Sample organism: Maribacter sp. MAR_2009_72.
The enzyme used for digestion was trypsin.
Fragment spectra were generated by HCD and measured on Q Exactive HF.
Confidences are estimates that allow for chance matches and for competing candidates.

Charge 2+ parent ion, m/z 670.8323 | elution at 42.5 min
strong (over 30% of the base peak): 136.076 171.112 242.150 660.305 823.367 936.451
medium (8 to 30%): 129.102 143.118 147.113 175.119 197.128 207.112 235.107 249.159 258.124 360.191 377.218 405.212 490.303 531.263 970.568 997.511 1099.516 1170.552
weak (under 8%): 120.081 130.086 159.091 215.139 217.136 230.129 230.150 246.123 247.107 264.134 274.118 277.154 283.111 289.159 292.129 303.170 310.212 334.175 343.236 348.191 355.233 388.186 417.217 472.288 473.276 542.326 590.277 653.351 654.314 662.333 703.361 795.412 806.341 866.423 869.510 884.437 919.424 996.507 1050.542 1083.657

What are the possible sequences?
GLAYLYENQNR, probability 0.99

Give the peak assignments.
ion	m/z
immonium Y	136.076
a2	143.118
b2	171.112
y1	175.119
int AY-CO	207.112
int AY	235.107
b3	242.150
int YL-CO	249.159
int YL	277.154
y2	289.159
int LAY	348.191
a4	377.218
b4	405.212
y3	417.217
y4	531.263
y5	660.305
y6-NH3	806.341
y6	823.367
y7-NH3	919.424
y7	936.451
y8	1099.516
y9	1170.552

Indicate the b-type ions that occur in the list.
b2, b3 and b4.

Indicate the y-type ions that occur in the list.
y1, y2, y3, y4, y5, y6, y7, y8 and y9.